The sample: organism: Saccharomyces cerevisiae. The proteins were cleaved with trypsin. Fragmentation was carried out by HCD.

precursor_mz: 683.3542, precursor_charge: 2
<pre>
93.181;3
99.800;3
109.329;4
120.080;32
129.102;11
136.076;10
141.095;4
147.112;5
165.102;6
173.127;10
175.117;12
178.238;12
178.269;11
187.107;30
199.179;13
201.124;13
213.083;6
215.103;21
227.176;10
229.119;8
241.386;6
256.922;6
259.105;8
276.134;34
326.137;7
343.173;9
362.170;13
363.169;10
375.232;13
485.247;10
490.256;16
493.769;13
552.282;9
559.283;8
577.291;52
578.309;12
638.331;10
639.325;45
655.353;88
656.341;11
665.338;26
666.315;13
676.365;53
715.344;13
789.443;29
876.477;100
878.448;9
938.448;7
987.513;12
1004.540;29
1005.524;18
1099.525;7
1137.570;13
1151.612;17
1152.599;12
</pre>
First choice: DVFQSLVSDSIR (prob. 99%)
PTMs: none
Mass error: +0.2 ppm
Precursor neutral mass: 1364.694 Da
Order taken from the database: D1-V2, S10-I11
Identified fragments: 175.117 [y1+ +R], 375.232 [y3+ +SI], 490.256 [y4+ +D], 577.291 [y5+ +S], 676.365 [y6+ +V], 789.443 [y7+ +L], 876.477 [y8+ +S], 1004.540 [y9+ +Q], 1151.612 [y10+ +F], 215.103 [b2+ +DV], 362.170 [b3+ +F], 559.283 [y5-H2O+], 987.513 [y9-NH3+], 493.769 [y9-H2O++], 187.107 [a2+], 173.127 [SL-CO internal], 201.124 [SL internal], 276.134 [FQ internal], 120.080 [F immonium]